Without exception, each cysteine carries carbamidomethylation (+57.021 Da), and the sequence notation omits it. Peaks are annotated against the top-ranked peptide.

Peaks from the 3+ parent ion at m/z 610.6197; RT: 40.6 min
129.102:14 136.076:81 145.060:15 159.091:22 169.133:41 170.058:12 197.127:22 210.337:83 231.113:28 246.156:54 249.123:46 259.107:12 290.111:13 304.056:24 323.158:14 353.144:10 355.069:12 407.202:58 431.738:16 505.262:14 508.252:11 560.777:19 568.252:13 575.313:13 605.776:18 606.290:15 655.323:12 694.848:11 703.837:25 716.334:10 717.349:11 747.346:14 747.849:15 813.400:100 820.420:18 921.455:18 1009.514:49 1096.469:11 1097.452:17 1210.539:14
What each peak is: 246.156 is y2 +AR; 508.252 is y4 +FD; 323.158 is y5 2+ +H; 716.334 is y6 +A; 813.400 is y7 +P; 407.202 is y7 2+; 1009.514 is y9 +PV; 505.262 is y9 2+; 560.777 is y10-H2O 2+; 703.837 is y13-H2O 2+; 259.107 is b2-H2O; 249.123 is a2; 169.133 is int(PV-CO); 197.127 is int(PV); 568.252 is int(PAHFD)
Best hit: EFENATEPVPAHFDAR
ID confidence: 90%
Modifications: none
Backbone bonds with an ion: 6 of 15
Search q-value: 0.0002
Species: Toxoplasma gondii
Neutral mass: 1828.837 Da
Order not fixed by the main ion series: E1-E7, P8-V9, F13-D14, A15-R16

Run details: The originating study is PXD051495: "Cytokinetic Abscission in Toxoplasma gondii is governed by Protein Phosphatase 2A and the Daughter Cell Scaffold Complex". The material is from Toxoplasma gondii. Proteins were subjected to digestion with trypsin. Note that the instrument was Q Exactive HF.